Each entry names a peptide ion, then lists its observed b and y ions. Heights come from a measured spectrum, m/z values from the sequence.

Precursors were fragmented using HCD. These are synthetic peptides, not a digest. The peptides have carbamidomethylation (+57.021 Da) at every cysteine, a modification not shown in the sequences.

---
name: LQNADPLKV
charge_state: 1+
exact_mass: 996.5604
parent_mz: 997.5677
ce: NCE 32
mass: [242.150,246.181,356.193,359.265,427.230,456.318,542.257,571.345,639.310,642.382,752.394,756.425,880.489]
rel_int: [21,44,9,7,5,100,19,10,5,6,17,13,10]
ann: ["b2","y2","b3","y3","b4","y4","b5","y5","b6","y6","b7","y7","b8"]

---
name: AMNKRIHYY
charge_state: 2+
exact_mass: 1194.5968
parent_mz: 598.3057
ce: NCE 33
mass: [182.081,203.085,345.145,426.237,482.203,497.267,507.769,562.787,601.324,714.408,751.389,851.467,879.484,993.526]
rel_int: [22,12,39,100,10,14,73,16,18,10,14,71,10,33]
ann: ["y1","b2","y2","b7^2","y3","y7^2","b8^2","y8^2","b5","b6","y5","b7","y6","y7"]

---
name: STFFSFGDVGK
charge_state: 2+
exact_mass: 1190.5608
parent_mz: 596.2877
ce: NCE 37
mass: [147.113,189.087,204.134,303.203,336.155,418.230,475.251,483.224,622.320,709.352,856.420,1003.488,1104.536]
rel_int: [16,36,62,68,5,16,43,2,42,100,58,19,1]
ann: ["y1","b2","y2","y3","b3","y4","y5","b4","y6","y7","y8","y9","y10"]

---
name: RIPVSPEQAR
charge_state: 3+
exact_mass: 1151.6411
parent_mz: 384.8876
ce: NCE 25
mass: [175.119,184.126,246.156,270.192,277.176,300.659,344.175,367.245,374.215,466.314,503.257,553.346,600.310,687.342]
rel_int: [6,19,5,37,4,100,11,2,28,81,34,43,88,16]
ann: ["y1","b3^2","y2","b2","b5^2","y5^2","y6^2","b3","y3","b4","y4","b5","y5","y6"]